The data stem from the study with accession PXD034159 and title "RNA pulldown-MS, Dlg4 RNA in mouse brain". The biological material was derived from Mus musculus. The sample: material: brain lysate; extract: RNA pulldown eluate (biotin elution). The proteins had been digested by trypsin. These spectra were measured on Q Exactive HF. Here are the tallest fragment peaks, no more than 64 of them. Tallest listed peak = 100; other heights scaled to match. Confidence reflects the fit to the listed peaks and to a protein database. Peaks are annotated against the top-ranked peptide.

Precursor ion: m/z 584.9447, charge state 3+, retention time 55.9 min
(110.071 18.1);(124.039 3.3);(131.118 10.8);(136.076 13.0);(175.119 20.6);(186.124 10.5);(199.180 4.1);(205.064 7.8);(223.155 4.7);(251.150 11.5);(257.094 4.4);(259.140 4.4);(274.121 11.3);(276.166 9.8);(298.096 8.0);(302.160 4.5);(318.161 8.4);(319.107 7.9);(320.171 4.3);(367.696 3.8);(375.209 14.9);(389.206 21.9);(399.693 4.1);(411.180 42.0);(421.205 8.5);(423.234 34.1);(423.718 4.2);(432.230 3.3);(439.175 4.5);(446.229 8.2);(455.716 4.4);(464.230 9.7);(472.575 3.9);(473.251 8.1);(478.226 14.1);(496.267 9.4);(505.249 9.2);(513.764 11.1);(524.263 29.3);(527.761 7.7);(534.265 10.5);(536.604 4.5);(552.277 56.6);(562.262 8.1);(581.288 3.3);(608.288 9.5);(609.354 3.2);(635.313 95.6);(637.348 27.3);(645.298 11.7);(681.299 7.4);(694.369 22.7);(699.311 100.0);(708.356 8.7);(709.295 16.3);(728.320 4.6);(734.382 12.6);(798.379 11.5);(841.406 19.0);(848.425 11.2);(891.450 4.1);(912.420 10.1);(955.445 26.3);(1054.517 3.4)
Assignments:
- 110.071: immonium H
- 175.119: y1
- 205.064: internal GM(ox)
- 223.155: internal HL-CO
- 251.150: internal HL
- 259.140: y2-NH3
- 274.121: b2
- 276.166: y2
- 298.096: internal C(cam)H
- 319.107: internal GM(ox)N
- 367.696: y6-CH4SO++
- 399.693: y6++
- 411.180: b3
- 421.205: b7++
- 423.234: y3
- 478.226: b8++
- 496.267: a4
- 524.263: b4
- 527.761: b9++
- 534.265: y4-H2O
- 552.277: y4
- 609.354: a5
- 635.313: y5-CH4SO
- 637.348: b5
- 681.299: y5-H2O
- 694.369: b6
- 699.311: y5
- 734.382: y6-CH4SO
- 798.379: y6
- 841.406: b7
- 848.425: y7-CH4SO
- 891.450: b8-CH4SO
- 912.420: y7
- 955.445: b8
- 1054.517: b9
Peptide matches:
  LC(cam)HLLGM(ox)NVM(ox)EFTR [high, 99%]
PTMs: carbamidomethylation on C2, oxidation on M7 and oxidation on M10 | Formula: C74H121N21O22S3 | Monoisotopic mass: 1751.8157 Da | Precursor error: -2.0 ppm | Observed mass: 1751.812 Da | Order not shown by the fragments: L1-C2